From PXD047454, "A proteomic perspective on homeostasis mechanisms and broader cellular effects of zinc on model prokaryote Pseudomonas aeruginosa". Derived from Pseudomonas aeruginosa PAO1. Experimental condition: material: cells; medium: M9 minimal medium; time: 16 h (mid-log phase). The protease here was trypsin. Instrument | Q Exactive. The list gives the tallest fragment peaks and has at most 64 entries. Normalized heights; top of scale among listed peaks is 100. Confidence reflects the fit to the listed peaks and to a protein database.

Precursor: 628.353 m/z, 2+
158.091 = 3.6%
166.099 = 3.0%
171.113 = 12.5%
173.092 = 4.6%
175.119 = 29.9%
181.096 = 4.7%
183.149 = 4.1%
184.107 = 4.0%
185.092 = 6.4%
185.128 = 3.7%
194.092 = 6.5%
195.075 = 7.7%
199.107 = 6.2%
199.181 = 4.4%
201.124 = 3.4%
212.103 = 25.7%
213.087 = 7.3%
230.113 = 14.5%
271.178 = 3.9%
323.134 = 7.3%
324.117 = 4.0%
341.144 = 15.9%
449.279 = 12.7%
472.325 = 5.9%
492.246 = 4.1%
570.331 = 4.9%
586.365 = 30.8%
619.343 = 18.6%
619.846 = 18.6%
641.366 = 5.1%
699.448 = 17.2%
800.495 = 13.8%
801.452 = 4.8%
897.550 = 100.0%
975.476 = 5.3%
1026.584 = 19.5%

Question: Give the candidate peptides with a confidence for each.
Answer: QTEPTINALLR
Confidence in the match: confident

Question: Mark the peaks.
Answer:
175.119  y1
472.325  y4
586.365  y5
699.448  y6
800.495  y7
897.550  y8
449.279  y8(2+)
1026.584  y9
230.113  b2
158.091  y1-NH3
271.178  y2-NH3
212.103  b2-H2O
213.087  b2-NH3
341.144  b3-H2O
619.343  parent-H2O(2+)
171.113  int PT-CO
181.096  int PT-H2O
185.128  int AL
199.107  int PT
619.846  parent-H2O(2+) 13C

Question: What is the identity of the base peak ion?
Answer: m/z 897.550 is y8: the last 8 residues (PTINALLR), charge 1+.

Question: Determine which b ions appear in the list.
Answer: b2.